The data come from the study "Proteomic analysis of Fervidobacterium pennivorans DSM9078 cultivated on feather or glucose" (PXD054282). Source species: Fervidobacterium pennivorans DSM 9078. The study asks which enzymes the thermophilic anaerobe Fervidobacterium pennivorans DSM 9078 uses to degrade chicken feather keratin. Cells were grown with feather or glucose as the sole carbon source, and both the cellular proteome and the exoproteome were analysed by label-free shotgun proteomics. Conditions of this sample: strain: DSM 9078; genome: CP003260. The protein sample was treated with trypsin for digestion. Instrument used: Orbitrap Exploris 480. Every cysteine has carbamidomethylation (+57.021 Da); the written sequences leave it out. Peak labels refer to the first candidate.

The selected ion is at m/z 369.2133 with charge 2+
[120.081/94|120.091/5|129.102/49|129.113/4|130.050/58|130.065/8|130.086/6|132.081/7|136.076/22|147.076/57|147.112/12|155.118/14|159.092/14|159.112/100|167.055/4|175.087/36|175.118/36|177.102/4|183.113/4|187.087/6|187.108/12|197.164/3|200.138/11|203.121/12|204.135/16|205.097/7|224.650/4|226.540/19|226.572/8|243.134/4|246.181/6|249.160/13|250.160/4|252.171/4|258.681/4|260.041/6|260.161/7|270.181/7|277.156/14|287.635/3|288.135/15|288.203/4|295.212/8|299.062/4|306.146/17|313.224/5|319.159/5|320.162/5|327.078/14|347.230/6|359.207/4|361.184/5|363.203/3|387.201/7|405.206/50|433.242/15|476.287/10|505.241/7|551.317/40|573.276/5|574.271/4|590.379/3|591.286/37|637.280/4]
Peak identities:
120.081: imm F
129.102: y1-H2O
130.086: y1-NH3
147.112: y1
159.112: a2
187.108: b2
246.181: y2
288.135: int GFT-H2O
306.146: int GFT
347.230: y3
476.287: y4-H2O
551.317: y5
Sequence: SVGFTVK [moderate]
Neutral mass: 736.412 Da